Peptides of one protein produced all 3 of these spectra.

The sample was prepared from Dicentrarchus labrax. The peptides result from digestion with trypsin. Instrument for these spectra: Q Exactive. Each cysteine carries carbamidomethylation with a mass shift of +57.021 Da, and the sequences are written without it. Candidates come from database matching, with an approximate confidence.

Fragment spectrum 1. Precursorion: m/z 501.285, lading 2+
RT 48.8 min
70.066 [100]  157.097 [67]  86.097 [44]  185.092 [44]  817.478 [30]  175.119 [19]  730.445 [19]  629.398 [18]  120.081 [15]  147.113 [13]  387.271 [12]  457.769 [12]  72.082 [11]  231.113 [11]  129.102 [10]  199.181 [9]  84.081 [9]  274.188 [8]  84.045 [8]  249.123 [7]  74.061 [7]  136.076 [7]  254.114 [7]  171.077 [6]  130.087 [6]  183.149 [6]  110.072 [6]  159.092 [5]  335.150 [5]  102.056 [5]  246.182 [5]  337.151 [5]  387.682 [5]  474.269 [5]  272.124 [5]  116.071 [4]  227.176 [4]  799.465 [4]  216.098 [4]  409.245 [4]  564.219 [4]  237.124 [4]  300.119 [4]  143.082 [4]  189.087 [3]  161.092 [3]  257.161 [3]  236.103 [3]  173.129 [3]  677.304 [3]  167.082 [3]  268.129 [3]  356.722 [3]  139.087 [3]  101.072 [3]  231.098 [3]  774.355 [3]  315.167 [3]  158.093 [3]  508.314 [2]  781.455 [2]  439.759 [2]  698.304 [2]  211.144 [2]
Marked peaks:
Imm-P	70.066
Imm-V	72.082
Imm-T	74.061
Imm-E-H2O	84.045
Imm-L/I	86.097
Imm-E	102.056
a2	157.097
y1-NH3	158.093
internal ST-CO	161.092
b2-H2O	167.082
internal ST-H2O	171.077
y1	175.119
b2	185.092
internal ST	189.087
internal LL-CO	199.181
internal LL	227.176
internal TE	231.098
b3-H2O	254.114
y2-NH3	257.161
b3	272.124
y2	274.188
y6-H2O++	356.722
y3	387.271
y7++	409.245
y8++	457.769
y5	629.398
y6	730.445
y7-H2O	799.465
y7	817.478
Plausible peptides:
  SPSTELLVR (99%)

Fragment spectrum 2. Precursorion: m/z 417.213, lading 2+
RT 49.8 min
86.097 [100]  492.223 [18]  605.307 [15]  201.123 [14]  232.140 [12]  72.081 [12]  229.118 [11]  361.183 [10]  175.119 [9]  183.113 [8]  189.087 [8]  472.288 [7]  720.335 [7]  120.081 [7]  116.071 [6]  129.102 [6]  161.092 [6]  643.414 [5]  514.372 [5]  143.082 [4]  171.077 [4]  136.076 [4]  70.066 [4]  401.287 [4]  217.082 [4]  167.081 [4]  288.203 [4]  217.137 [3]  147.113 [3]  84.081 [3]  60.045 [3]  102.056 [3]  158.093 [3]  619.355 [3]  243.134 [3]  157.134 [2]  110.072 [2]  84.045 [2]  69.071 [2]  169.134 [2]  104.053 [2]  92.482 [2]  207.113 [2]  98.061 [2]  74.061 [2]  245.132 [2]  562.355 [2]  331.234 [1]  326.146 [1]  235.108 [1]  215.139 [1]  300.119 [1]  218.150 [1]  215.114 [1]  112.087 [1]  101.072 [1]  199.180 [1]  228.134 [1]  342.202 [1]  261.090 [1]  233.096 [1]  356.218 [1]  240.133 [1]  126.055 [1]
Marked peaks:
Imm-E-H2O	84.045
Imm-L/I	86.097
Imm-E	102.056
Imm-M	104.053
Imm-R-NH3	112.087
y1-NH3	158.093
y1	175.119
a2	201.123
y2-NH3	215.114
internal IM-CO	217.137
b2	229.118
y2	232.140
internal ME-CO	233.096
internal IM	245.132
internal ME	261.090
b3	342.202
y3	361.183
y4	492.223
y5	605.307
y6	720.335
Plausible peptides:
  LDIMEGR (99%)

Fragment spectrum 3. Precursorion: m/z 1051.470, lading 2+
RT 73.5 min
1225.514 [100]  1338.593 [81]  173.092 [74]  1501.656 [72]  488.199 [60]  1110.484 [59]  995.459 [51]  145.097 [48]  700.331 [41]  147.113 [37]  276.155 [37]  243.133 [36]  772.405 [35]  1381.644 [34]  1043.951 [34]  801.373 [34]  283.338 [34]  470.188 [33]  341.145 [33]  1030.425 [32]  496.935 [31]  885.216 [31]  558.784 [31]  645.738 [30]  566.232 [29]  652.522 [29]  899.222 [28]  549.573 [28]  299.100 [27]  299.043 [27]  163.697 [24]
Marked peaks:
a2	145.097
y1	147.113
b2	173.092
internal EL	243.133
y2	276.155
b4-H2O	341.145
b5-H2O	470.188
b5	488.199
y5	700.331
y6	801.373
y8	995.459
y9	1110.484
y10	1225.514
y11	1338.593
y12	1501.656
Plausible peptides:
  TAEGELYIDDGHTFNYEK (99%)

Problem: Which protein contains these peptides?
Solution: Neutral alpha-glucosidase AB (ganabb, A0A8P4GE01).

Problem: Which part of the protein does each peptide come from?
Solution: LDIMEGR (157-163), SPSTELLVR (668-676), TAEGELYIDDGHTFNYEK (853-870).

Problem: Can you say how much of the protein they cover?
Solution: Sequence coverage is 4% (34 of 957 residues).